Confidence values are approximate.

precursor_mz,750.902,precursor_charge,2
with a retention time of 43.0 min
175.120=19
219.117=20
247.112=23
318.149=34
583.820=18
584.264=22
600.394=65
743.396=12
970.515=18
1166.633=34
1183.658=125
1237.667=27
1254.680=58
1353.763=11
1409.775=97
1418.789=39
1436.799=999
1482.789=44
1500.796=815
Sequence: M[+15.9949]VAPVTGNDVGIRR 0.90
Modified residues: oxidation on M1
Molecular formula: C62H109N21O20S
Monoisotopic mass: 1499.7878 Da
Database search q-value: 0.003
Protein's organism: Homo sapiens
Measured neutral mass: 1499.789 Da
Order not fixed by the main ion series: P4-D9, V10-R13
Matched peaks: 175.12: y1, 219.12: a2, 247.11: b2, 318.15: b3, 583.82: y11-17^2, 600.39: y5, 970.52: y9-17, 1166.63: y11-17, 1183.66: y11, 1237.67: y12-17, 1353.76: y13, 1500.80: precursor

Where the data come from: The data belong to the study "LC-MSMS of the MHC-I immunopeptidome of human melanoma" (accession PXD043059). Sample from Homo sapiens. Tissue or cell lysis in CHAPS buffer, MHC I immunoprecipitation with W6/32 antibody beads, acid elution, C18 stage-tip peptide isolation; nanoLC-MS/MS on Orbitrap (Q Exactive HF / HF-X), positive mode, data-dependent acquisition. Recorded for this sample: extract: MHC class I immunoprecipitated peptides. There was no protease digestion in this experiment.